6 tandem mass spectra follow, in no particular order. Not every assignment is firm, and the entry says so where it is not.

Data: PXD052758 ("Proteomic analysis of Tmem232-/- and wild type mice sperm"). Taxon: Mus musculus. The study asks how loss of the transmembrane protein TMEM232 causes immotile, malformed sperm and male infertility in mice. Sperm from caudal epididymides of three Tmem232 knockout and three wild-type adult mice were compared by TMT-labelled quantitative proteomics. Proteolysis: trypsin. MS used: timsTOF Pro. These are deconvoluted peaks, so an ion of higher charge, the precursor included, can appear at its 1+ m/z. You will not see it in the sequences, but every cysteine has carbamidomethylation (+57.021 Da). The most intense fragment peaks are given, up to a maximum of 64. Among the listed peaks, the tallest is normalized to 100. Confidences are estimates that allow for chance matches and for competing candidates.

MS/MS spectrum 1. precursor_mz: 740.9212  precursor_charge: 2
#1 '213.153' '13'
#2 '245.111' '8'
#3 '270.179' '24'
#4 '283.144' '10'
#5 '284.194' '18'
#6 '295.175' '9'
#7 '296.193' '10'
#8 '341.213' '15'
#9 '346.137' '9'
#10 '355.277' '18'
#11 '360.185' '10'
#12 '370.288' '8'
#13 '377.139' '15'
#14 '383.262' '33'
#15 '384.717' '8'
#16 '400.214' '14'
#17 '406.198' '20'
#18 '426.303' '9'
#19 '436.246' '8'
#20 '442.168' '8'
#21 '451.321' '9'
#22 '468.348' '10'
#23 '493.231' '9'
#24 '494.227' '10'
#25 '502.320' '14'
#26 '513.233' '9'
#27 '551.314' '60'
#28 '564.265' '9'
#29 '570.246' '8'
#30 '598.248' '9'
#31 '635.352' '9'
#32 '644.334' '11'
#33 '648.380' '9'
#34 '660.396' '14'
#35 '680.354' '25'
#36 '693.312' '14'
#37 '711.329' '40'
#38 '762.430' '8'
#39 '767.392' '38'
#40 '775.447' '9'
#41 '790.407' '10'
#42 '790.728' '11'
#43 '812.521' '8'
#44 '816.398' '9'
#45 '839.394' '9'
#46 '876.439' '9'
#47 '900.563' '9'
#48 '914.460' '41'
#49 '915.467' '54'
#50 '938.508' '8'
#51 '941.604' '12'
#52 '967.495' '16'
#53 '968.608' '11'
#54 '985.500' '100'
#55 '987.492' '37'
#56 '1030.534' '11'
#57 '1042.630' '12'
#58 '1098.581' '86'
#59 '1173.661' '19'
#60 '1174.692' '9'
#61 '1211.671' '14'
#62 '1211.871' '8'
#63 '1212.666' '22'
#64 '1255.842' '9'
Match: GLVLIAFSQ(deam)YLQK - 95%
Species: Mus musculus
Matched peaks:
#1 '213.153' '13' [n/a]
#2 '245.111' '8' [n/a]
#3 '270.179' '24' [b3]
#4 '283.144' '10' [n/a]
#5 '284.194' '18' [n/a]
#6 '295.175' '9' [n/a]
#7 '296.193' '10' [n/a]
#8 '341.213' '15' [n/a]
#9 '346.137' '9' [n/a]
#10 '355.277' '18' [n/a]
#11 '360.185' '10' [n/a]
#12 '370.288' '8' [n/a]
#13 '377.139' '15' [n/a]
#14 '383.262' '33' [b4]
#15 '384.717' '8' [n/a]
#16 '400.214' '14' [n/a]
#17 '406.198' '20' [internal Q(deam)YL]
#18 '426.303' '9' [n/a]
#19 '436.246' '8' [n/a]
#20 '442.168' '8' [n/a]
#21 '451.321' '9' [n/a]
#22 '468.348' '10' [n/a]
#23 '493.231' '9' [internal SQ(deam)YL]
#24 '494.227' '10' [n/a]
#25 '502.320' '14' [n/a]
#26 '513.233' '9' [n/a]
#27 '551.314' '60' [y4]
#28 '564.265' '9' [n/a]
#29 '570.246' '8' [n/a]
#30 '598.248' '9' [n/a]
#31 '635.352' '9' [n/a]
#32 '644.334' '11' [n/a]
#33 '648.380' '9' [n/a]
#34 '660.396' '14' [n/a]
#35 '680.354' '25' [y5]
#36 '693.312' '14' [n/a]
#37 '711.329' '40' [n/a]
#38 '762.430' '8' [n/a]
#39 '767.392' '38' [y6]
#40 '775.447' '9' [n/a]
#41 '790.407' '10' [n/a]
#42 '790.728' '11' [n/a]
#43 '812.521' '8' [n/a]
#44 '816.398' '9' [n/a]
#45 '839.394' '9' [n/a]
#46 '876.439' '9' [n/a]
#47 '900.563' '9' [n/a]
#48 '914.460' '41' [y7]
#49 '915.467' '54' [n/a]
#50 '938.508' '8' [n/a]
#51 '941.604' '12' [n/a]
#52 '967.495' '16' [y8-H2O]
#53 '968.608' '11' [n/a]
#54 '985.500' '100' [y8]
#55 '987.492' '37' [n/a]
#56 '1030.534' '11' [n/a]
#57 '1042.630' '12' [n/a]
#58 '1098.581' '86' [y9]
#59 '1173.661' '19' [n/a]
#60 '1174.692' '9' [n/a]
#61 '1211.671' '14' [y10]
#62 '1211.871' '8' [n/a]
#63 '1212.666' '22' [n/a]
#64 '1255.842' '9' [n/a]

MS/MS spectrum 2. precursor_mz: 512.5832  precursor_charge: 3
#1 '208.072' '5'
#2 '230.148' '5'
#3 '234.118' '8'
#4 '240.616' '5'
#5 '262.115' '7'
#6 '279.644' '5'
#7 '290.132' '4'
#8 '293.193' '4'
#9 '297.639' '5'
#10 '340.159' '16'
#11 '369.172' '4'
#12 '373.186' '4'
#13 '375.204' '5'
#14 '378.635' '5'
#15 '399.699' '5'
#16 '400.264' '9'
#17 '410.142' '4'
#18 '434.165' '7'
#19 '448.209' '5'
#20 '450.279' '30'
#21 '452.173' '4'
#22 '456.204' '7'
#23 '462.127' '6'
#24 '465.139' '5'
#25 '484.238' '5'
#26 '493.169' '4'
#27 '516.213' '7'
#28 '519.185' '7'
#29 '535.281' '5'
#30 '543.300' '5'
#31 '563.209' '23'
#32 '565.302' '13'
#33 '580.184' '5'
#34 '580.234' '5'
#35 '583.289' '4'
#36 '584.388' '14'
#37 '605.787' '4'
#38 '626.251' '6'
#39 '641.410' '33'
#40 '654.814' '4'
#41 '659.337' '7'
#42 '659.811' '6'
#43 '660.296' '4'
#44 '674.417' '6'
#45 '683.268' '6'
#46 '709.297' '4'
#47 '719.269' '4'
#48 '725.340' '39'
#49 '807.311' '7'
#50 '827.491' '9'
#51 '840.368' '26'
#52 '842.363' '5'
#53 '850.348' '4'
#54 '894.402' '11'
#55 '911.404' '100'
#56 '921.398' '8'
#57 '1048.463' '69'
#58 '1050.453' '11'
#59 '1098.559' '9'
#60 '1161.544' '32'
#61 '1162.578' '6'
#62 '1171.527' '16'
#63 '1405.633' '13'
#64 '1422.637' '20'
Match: INFLHADCDKFR - 99%
Species: Mus musculus
Matched peaks:
#1 '208.072' '5' [n/a]
#2 '230.148' '5' [n/a]
#3 '234.118' '8' [n/a]
#4 '240.616' '5' [n/a]
#5 '262.115' '7' [n/a]
#6 '279.644' '5' [n/a]
#7 '290.132' '4' [n/a]
#8 '293.193' '4' [n/a]
#9 '297.639' '5' [n/a]
#10 '340.159' '16' [n/a]
#11 '369.172' '4' [n/a]
#12 '373.186' '4' [n/a]
#13 '375.204' '5' [b3]
#14 '378.635' '5' [n/a]
#15 '399.699' '5' [n/a]
#16 '400.264' '9' [n/a]
#17 '410.142' '4' [n/a]
#18 '434.165' '7' [n/a]
#19 '448.209' '5' [n/a]
#20 '450.279' '30' [y3]
#21 '452.173' '4' [n/a]
#22 '456.204' '7' [y7 2+]
#23 '462.127' '6' [internal ADCD]
#24 '465.139' '5' [n/a]
#25 '484.238' '5' [n/a]
#26 '493.169' '4' [n/a]
#27 '516.213' '7' [y8-NH3 2+]
#28 '519.185' '7' [internal DCDK]
#29 '535.281' '5' [n/a]
#30 '543.300' '5' [n/a]
#31 '563.209' '23' [n/a]
#32 '565.302' '13' [y4]
#33 '580.184' '5' [n/a]
#34 '580.234' '5' [n/a]
#35 '583.289' '4' [n/a]
#36 '584.388' '14' [n/a]
#37 '605.787' '4' [n/a]
#38 '626.251' '6' [n/a]
#39 '641.410' '33' [n/a]
#40 '654.814' '4' [y10 2+]
#41 '659.337' '7' [n/a]
#42 '659.811' '6' [n/a]
#43 '660.296' '4' [n/a]
#44 '674.417' '6' [n/a]
#45 '683.268' '6' [n/a]
#46 '709.297' '4' [n/a]
#47 '719.269' '4' [n/a]
#48 '725.340' '39' [y5]
#49 '807.311' '7' [n/a]
#50 '827.491' '9' [n/a]
#51 '840.368' '26' [y6]
#52 '842.363' '5' [n/a]
#53 '850.348' '4' [n/a]
#54 '894.402' '11' [n/a]
#55 '911.404' '100' [y7]
#56 '921.398' '8' [n/a]
#57 '1048.463' '69' [y8]
#58 '1050.453' '11' [n/a]
#59 '1098.559' '9' [n/a]
#60 '1161.544' '32' [y9]
#61 '1162.578' '6' [n/a]
#62 '1171.527' '16' [n/a]
#63 '1405.633' '13' [y11-NH3]
#64 '1422.637' '20' [y11]

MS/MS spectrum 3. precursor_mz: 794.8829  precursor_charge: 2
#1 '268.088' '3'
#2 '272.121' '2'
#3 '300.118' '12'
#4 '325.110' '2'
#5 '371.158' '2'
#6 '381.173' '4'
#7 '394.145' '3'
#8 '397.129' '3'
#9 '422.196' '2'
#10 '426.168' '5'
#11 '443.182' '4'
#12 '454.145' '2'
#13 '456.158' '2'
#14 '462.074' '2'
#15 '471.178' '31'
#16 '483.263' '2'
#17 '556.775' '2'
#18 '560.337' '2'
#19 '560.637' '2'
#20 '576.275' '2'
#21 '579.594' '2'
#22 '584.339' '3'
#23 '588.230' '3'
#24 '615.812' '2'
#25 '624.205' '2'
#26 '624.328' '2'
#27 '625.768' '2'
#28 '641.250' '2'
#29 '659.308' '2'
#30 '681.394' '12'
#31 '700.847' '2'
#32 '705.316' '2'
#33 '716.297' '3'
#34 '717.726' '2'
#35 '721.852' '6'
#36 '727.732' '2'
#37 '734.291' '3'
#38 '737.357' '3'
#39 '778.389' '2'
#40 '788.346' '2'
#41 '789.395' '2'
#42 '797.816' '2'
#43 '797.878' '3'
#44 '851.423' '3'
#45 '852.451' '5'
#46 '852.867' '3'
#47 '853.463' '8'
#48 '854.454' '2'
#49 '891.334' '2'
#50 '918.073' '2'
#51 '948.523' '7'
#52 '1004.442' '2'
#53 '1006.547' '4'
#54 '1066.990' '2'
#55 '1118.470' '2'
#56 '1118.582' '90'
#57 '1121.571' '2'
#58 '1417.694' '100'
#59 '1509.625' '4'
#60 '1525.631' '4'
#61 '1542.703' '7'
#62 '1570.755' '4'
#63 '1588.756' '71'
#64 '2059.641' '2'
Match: GNP(ox)GEP(ox)GPP(ox)GPP(ox)GPIGK - 35%; alternatively another sequence or form - 65%
Matched peaks:
#1 '268.088' '3' [b3-NH3]
#2 '272.121' '2' [n/a]
#3 '300.118' '12' [internal P(ox)GE]
#4 '325.110' '2' [b4-NH3]
#5 '371.158' '2' [n/a]
#6 '381.173' '4' [n/a]
#7 '394.145' '3' [n/a]
#8 '397.129' '3' [n/a]
#9 '422.196' '2' [n/a]
#10 '426.168' '5' [n/a]
#11 '443.182' '4' [n/a]
#12 '454.145' '2' [n/a]
#13 '456.158' '2' [n/a]
#14 '462.074' '2' [n/a]
#15 '471.178' '31' [b5]
#16 '483.263' '2' [n/a]
#17 '556.775' '2' [n/a]
#18 '560.337' '2' [n/a]
#19 '560.637' '2' [n/a]
#20 '576.275' '2' [n/a]
#21 '579.594' '2' [n/a]
#22 '584.339' '3' [y6]
#23 '588.230' '3' [n/a]
#24 '615.812' '2' [y13-NH3 2+]
#25 '624.205' '2' [n/a]
#26 '624.328' '2' [y13 2+]
#27 '625.768' '2' [n/a]
#28 '641.250' '2' [b7]
#29 '659.308' '2' [n/a]
#30 '681.394' '12' [y7]
#31 '700.847' '2' [y15-NH3 2+]
#32 '705.316' '2' [n/a]
#33 '716.297' '3' [n/a]
#34 '717.726' '2' [n/a]
#35 '721.852' '6' [n/a]
#36 '727.732' '2' [n/a]
#37 '734.291' '3' [n/a]
#38 '737.357' '3' [n/a]
#39 '778.389' '2' [n/a]
#40 '788.346' '2' [n/a]
#41 '789.395' '2' [n/a]
#42 '797.816' '2' [n/a]
#43 '797.878' '3' [n/a]
#44 '851.423' '3' [n/a]
#45 '852.451' '5' [n/a]
#46 '852.867' '3' [n/a]
#47 '853.463' '8' [n/a]
#48 '854.454' '2' [n/a]
#49 '891.334' '2' [b10-NH3]
#50 '918.073' '2' [n/a]
#51 '948.523' '7' [y10]
#52 '1004.442' '2' [n/a]
#53 '1006.547' '4' [n/a]
#54 '1066.990' '2' [n/a]
#55 '1118.470' '2' [b12]
#56 '1118.582' '90' [y12]
#57 '1121.571' '2' [n/a]
#58 '1417.694' '100' [y15]
#59 '1509.625' '4' [n/a]
#60 '1525.631' '4' [n/a]
#61 '1542.703' '7' [n/a]
#62 '1570.755' '4' [n/a]
#63 '1588.756' '71' [precursor]
#64 '2059.641' '2' [n/a]

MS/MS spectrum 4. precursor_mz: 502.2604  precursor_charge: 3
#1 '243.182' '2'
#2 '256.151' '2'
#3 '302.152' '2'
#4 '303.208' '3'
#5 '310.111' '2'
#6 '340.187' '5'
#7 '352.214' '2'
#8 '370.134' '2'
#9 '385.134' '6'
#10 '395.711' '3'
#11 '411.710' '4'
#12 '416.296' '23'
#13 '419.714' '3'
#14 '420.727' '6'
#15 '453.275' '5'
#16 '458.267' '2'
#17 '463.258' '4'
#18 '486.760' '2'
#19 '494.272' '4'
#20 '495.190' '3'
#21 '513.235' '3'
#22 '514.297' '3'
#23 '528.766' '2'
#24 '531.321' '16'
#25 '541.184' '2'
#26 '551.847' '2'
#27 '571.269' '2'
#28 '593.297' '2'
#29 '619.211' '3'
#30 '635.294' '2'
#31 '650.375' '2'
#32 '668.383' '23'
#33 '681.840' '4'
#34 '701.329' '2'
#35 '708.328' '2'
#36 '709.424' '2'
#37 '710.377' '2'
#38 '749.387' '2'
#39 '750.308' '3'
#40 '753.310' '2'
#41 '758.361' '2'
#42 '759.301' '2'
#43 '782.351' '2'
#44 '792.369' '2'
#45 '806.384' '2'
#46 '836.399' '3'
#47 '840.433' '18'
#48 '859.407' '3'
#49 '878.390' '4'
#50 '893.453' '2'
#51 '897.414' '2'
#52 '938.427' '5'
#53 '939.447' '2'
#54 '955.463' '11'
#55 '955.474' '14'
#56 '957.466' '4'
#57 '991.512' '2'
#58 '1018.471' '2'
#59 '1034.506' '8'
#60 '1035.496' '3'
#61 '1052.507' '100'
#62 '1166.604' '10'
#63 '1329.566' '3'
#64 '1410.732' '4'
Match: PEILPDGDHDLKR - 99%
Matched peaks:
#1 '243.182' '2' [n/a]
#2 '256.151' '2' [n/a]
#3 '302.152' '2' [n/a]
#4 '303.208' '3' [n/a]
#5 '310.111' '2' [n/a]
#6 '340.187' '5' [b3]
#7 '352.214' '2' [n/a]
#8 '370.134' '2' [n/a]
#9 '385.134' '6' [internal PDGD]
#10 '395.711' '3' [n/a]
#11 '411.710' '4' [y7-H2O 2+]
#12 '416.296' '23' [y3]
#13 '419.714' '3' [n/a]
#14 '420.727' '6' [y7 2+]
#15 '453.275' '5' [b4]
#16 '458.267' '2' [n/a]
#17 '463.258' '4' [n/a]
#18 '486.760' '2' [n/a]
#19 '494.272' '4' [internal HDLK]
#20 '495.190' '3' [n/a]
#21 '513.235' '3' [n/a]
#22 '514.297' '3' [y4-NH3]
#23 '528.766' '2' [n/a]
#24 '531.321' '16' [y4]
#25 '541.184' '2' [n/a]
#26 '551.847' '2' [n/a]
#27 '571.269' '2' [n/a]
#28 '593.297' '2' [n/a]
#29 '619.211' '3' [n/a]
#30 '635.294' '2' [n/a]
#31 '650.375' '2' [y5-H2O]
#32 '668.383' '23' [y5]
#33 '681.840' '4' [n/a]
#34 '701.329' '2' [n/a]
#35 '708.328' '2' [n/a]
#36 '709.424' '2' [n/a]
#37 '710.377' '2' [n/a]
#38 '749.387' '2' [n/a]
#39 '750.308' '3' [n/a]
#40 '753.310' '2' [n/a]
#41 '758.361' '2' [n/a]
#42 '759.301' '2' [n/a]
#43 '782.351' '2' [n/a]
#44 '792.369' '2' [n/a]
#45 '806.384' '2' [n/a]
#46 '836.399' '3' [n/a]
#47 '840.433' '18' [y7]
#48 '859.407' '3' [n/a]
#49 '878.390' '4' [n/a]
#50 '893.453' '2' [n/a]
#51 '897.414' '2' [n/a]
#52 '938.427' '5' [y8-NH3]
#53 '939.447' '2' [n/a]
#54 '955.463' '11' [y8]
#55 '955.474' '14' [n/a]
#56 '957.466' '4' [n/a]
#57 '991.512' '2' [n/a]
#58 '1018.471' '2' [n/a]
#59 '1034.506' '8' [y9-H2O]
#60 '1035.496' '3' [y9-NH3]
#61 '1052.507' '100' [y9]
#62 '1166.604' '10' [n/a]
#63 '1329.566' '3' [n/a]
#64 '1410.732' '4' [n/a]

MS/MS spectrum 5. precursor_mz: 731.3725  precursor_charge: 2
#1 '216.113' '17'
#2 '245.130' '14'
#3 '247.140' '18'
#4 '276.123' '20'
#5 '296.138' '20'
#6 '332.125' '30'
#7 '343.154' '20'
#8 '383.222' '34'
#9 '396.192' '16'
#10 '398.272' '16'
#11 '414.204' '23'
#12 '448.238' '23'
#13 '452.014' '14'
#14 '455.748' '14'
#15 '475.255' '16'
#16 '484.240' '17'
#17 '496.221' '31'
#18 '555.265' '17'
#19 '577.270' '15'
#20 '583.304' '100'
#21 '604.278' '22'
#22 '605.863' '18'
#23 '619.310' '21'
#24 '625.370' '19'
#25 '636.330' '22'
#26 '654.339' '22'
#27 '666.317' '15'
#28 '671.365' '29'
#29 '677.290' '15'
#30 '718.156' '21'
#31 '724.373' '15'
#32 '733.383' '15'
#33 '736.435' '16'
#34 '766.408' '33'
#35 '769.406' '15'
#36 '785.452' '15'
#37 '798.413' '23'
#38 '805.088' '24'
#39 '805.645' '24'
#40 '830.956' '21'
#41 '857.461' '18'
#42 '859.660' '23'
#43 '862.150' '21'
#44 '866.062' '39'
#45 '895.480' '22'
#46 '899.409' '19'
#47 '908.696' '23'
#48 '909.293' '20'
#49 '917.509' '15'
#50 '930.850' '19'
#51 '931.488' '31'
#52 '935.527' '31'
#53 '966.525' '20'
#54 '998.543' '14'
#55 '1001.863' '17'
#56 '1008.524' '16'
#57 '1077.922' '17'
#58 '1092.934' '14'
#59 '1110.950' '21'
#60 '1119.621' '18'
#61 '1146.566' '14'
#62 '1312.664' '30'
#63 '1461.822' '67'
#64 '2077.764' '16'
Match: LSPDAVAQLAFQMA - 85%; alternatively another sequence or form - 15%
Species: Mus musculus
Matched peaks:
#1 '216.113' '17' [n/a]
#2 '245.130' '14' [n/a]
#3 '247.140' '18' [n/a]
#4 '276.123' '20' [n/a]
#5 '296.138' '20' [n/a]
#6 '332.125' '30' [y3-NH3]
#7 '343.154' '20' [n/a]
#8 '383.222' '34' [n/a]
#9 '396.192' '16' [n/a]
#10 '398.272' '16' [n/a]
#11 '414.204' '23' [n/a]
#12 '448.238' '23' [n/a]
#13 '452.014' '14' [n/a]
#14 '455.748' '14' [n/a]
#15 '475.255' '16' [n/a]
#16 '484.240' '17' [b5]
#17 '496.221' '31' [y4]
#18 '555.265' '17' [n/a]
#19 '577.270' '15' [n/a]
#20 '583.304' '100' [b6]
#21 '604.278' '22' [n/a]
#22 '605.863' '18' [n/a]
#23 '619.310' '21' [n/a]
#24 '625.370' '19' [n/a]
#25 '636.330' '22' [b7-H2O]
#26 '654.339' '22' [b7]
#27 '666.317' '15' [n/a]
#28 '671.365' '29' [n/a]
#29 '677.290' '15' [n/a]
#30 '718.156' '21' [n/a]
#31 '724.373' '15' [n/a]
#32 '733.383' '15' [n/a]
#33 '736.435' '16' [n/a]
#34 '766.408' '33' [n/a]
#35 '769.406' '15' [n/a]
#36 '785.452' '15' [n/a]
#37 '798.413' '23' [n/a]
#38 '805.088' '24' [n/a]
#39 '805.645' '24' [n/a]
#40 '830.956' '21' [n/a]
#41 '857.461' '18' [n/a]
#42 '859.660' '23' [n/a]
#43 '862.150' '21' [n/a]
#44 '866.062' '39' [n/a]
#45 '895.480' '22' [b9]
#46 '899.409' '19' [n/a]
#47 '908.696' '23' [n/a]
#48 '909.293' '20' [n/a]
#49 '917.509' '15' [n/a]
#50 '930.850' '19' [n/a]
#51 '931.488' '31' [n/a]
#52 '935.527' '31' [n/a]
#53 '966.525' '20' [b10]
#54 '998.543' '14' [n/a]
#55 '1001.863' '17' [n/a]
#56 '1008.524' '16' [n/a]
#57 '1077.922' '17' [n/a]
#58 '1092.934' '14' [n/a]
#59 '1110.950' '21' [n/a]
#60 '1119.621' '18' [n/a]
#61 '1146.566' '14' [y11-H2O]
#62 '1312.664' '30' [n/a]
#63 '1461.822' '67' [n/a]
#64 '2077.764' '16' [n/a]

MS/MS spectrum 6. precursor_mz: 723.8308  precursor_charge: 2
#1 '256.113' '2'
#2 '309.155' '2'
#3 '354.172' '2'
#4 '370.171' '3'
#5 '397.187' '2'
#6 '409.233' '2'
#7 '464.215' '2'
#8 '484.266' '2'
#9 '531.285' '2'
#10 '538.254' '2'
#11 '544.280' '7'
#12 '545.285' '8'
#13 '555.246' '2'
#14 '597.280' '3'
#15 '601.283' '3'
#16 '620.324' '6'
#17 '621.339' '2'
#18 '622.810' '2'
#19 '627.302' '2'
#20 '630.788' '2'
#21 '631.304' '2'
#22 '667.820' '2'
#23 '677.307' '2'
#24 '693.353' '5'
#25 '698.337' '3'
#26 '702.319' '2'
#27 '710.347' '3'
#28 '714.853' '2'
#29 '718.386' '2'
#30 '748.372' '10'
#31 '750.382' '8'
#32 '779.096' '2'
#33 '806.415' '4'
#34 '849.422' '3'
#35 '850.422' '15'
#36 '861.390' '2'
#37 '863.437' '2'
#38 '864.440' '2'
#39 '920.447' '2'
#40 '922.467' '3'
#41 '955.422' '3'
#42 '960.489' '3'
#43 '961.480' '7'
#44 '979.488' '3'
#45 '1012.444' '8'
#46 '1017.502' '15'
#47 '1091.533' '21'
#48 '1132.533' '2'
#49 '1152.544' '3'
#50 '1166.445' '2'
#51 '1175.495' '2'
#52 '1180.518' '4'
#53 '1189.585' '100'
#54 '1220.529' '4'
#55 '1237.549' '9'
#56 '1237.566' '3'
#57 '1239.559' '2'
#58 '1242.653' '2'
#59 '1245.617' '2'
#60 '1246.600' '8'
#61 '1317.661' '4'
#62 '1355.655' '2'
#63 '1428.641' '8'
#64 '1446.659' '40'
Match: GEAGDGPGWGGPHPR - 90%
Species: Mus musculus
Matched peaks:
#1 '256.113' '2' [n/a]
#2 '309.155' '2' [n/a]
#3 '354.172' '2' [n/a]
#4 '370.171' '3' [n/a]
#5 '397.187' '2' [n/a]
#6 '409.233' '2' [y3]
#7 '464.215' '2' [n/a]
#8 '484.266' '2' [n/a]
#9 '531.285' '2' [n/a]
#10 '538.254' '2' [n/a]
#11 '544.280' '7' [n/a]
#12 '545.285' '8' [n/a]
#13 '555.246' '2' [n/a]
#14 '597.280' '3' [n/a]
#15 '601.283' '3' [n/a]
#16 '620.324' '6' [y6]
#17 '621.339' '2' [n/a]
#18 '622.810' '2' [n/a]
#19 '627.302' '2' [n/a]
#20 '630.788' '2' [y13 2+]
#21 '631.304' '2' [n/a]
#22 '667.820' '2' [n/a]
#23 '677.307' '2' [n/a]
#24 '693.353' '5' [n/a]
#25 '698.337' '3' [n/a]
#26 '702.319' '2' [n/a]
#27 '710.347' '3' [n/a]
#28 '714.853' '2' [n/a]
#29 '718.386' '2' [n/a]
#30 '748.372' '10' [n/a]
#31 '750.382' '8' [n/a]
#32 '779.096' '2' [n/a]
#33 '806.415' '4' [y7]
#34 '849.422' '3' [n/a]
#35 '850.422' '15' [n/a]
#36 '861.390' '2' [n/a]
#37 '863.437' '2' [y8]
#38 '864.440' '2' [y8 isotope]
#39 '920.447' '2' [n/a]
#40 '922.467' '3' [n/a]
#41 '955.422' '3' [n/a]
#42 '960.489' '3' [y9]
#43 '961.480' '7' [n/a]
#44 '979.488' '3' [n/a]
#45 '1012.444' '8' [n/a]
#46 '1017.502' '15' [y10]
#47 '1091.533' '21' [n/a]
#48 '1132.533' '2' [y11]
#49 '1152.544' '3' [n/a]
#50 '1166.445' '2' [n/a]
#51 '1175.495' '2' [b13]
#52 '1180.518' '4' [n/a]
#53 '1189.585' '100' [n/a]
#54 '1220.529' '4' [n/a]
#55 '1237.549' '9' [n/a]
#56 '1237.566' '3' [n/a]
#57 '1239.559' '2' [n/a]
#58 '1242.653' '2' [n/a]
#59 '1245.617' '2' [n/a]
#60 '1246.600' '8' [n/a]
#61 '1317.661' '4' [n/a]
#62 '1355.655' '2' [n/a]
#63 '1428.641' '8' [n/a]
#64 '1446.659' '40' [precursor]